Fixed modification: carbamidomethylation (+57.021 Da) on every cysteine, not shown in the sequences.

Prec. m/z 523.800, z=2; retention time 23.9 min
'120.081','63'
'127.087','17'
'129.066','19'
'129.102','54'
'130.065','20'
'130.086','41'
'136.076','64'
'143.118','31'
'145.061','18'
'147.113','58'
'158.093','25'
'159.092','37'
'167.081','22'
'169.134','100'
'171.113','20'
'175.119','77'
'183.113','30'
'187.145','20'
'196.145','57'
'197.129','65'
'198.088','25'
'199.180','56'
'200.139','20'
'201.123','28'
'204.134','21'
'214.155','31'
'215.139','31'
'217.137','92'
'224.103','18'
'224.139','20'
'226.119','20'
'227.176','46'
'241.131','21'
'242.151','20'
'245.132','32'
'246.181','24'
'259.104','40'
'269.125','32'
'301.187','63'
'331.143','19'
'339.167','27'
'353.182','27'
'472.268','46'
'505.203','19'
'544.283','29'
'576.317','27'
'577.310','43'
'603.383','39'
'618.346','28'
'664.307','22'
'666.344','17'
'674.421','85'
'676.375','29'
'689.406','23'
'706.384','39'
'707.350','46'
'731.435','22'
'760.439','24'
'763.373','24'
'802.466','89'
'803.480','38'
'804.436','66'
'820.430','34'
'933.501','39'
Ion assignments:
ion	m/z
a2	217.137
y7	802.466
y1	147.113
y1-H2O	129.102
y1-NH3	130.086
y8	933.501
b2	245.132
y5	618.346
y6	731.435
Possible identities:
1) IMAIEQTIK: very strong
Elemental formula: C46H83N11O14S
Monoisotopic mass: 1045.5842 Da
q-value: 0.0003
Observed mass: 1045.585 Da

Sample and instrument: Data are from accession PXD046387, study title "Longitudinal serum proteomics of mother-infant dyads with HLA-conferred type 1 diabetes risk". Organism(s): Homo sapiens. The sample: material: cord blood serum; clinical group: HLA-conferred type 1 diabetes risk; time: birth. Cleaved with trypsin. The fragmentation method was HCD, and the measurements were made on Q Exactive HF.